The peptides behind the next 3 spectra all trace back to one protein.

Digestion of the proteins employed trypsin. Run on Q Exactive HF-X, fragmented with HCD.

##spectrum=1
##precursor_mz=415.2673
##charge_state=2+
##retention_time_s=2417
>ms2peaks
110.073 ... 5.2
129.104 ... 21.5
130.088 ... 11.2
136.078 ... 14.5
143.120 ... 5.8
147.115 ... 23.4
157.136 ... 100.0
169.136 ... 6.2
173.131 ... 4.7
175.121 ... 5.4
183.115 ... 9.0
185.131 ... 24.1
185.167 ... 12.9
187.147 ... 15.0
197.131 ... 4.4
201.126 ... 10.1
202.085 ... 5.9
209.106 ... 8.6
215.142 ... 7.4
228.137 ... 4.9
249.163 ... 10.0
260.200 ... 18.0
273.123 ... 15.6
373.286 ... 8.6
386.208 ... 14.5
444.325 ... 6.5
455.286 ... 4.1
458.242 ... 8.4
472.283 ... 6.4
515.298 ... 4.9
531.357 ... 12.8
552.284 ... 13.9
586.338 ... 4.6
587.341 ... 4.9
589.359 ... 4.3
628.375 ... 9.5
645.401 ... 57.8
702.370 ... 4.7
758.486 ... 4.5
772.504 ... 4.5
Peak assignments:
147.12 → y1
260.20 → y2
373.29 → y3
444.33 → y4
531.36 → y5
645.40 → y6
758.49 → y7
185.13 → b2
386.21 → b4
129.10 → y1-H2O
130.09 → y1-NH3
628.38 → y6-NH3
157.14 → a2
202.09 → int(NS)
228.14 → int(LN)
273.12 → int(NSA)
Rank 1: ALNSALLK [0.99]

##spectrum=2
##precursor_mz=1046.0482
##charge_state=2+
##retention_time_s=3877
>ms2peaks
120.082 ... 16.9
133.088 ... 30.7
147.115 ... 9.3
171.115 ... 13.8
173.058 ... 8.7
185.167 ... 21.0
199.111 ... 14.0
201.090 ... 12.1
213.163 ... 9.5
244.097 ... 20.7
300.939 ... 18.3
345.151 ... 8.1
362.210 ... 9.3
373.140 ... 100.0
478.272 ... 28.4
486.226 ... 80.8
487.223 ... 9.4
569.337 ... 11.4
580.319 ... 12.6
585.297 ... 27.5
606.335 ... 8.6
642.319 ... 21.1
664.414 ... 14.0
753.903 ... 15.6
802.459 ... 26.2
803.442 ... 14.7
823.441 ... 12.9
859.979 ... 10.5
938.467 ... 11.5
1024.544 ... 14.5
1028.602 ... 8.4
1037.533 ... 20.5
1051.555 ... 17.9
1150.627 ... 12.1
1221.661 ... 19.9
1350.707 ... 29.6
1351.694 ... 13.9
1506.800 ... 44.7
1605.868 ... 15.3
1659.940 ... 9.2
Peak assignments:
147.12 → y1
362.21 → y3
580.32 → y5
823.44 → y7
938.47 → y8
1051.56 → y9
1150.63 → y10
1221.66 → y11
1350.71 → y12
1506.80 → y14
753.90 → y14++
1605.87 → y15
803.44 → y15++
859.98 → y16++
173.06 → b1
244.10 → b2
373.14 → b3
486.23 → b4
585.30 → b5
642.32 → b6
1037.53 → prec-NH3++
171.12 → int(AV)
185.17 → int(LV-CO)
201.09 → int(AE)
213.16 → int(LV)
120.08 → imm. F
Rank 1: (+43.01)-EAELVGVEAVIDKDFASQK [0.90]

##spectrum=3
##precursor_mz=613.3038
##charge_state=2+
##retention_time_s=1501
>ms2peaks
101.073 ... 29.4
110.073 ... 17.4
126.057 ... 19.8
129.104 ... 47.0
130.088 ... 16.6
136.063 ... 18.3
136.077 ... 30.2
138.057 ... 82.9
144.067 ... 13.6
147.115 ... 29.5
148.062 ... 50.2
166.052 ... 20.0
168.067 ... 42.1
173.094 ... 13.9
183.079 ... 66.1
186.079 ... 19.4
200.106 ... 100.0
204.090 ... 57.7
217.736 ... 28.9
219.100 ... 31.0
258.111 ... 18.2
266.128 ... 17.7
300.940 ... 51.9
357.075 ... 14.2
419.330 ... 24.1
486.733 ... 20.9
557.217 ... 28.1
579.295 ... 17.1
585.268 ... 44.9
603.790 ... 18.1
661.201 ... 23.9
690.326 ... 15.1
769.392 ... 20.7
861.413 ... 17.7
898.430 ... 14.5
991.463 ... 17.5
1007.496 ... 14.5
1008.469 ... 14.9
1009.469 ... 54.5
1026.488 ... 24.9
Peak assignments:
148.06 → y1
219.10 → y2
585.27 → y5
769.39 → y7
898.43 → y8
1026.49 → y9
200.11 → b2
1007.50 → b9
1008.47 → y9-H2O
1009.47 → y9-NH3
183.08 → b2-NH3
101.07 → imm. Q
110.07 → imm. H
Rank 1: AQQEALHQTAE [0.99]

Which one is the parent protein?
Carbamate kinase (arcC, A0AAW8RBD1, Carnobacterium divergens).

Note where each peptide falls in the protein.
AQQEALHQTAE (24-34), ALNSALLK (94-101), EAELVGVEAVIDKDFASQK (201-219).

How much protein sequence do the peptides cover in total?
Covered residues: 38/314 (12%).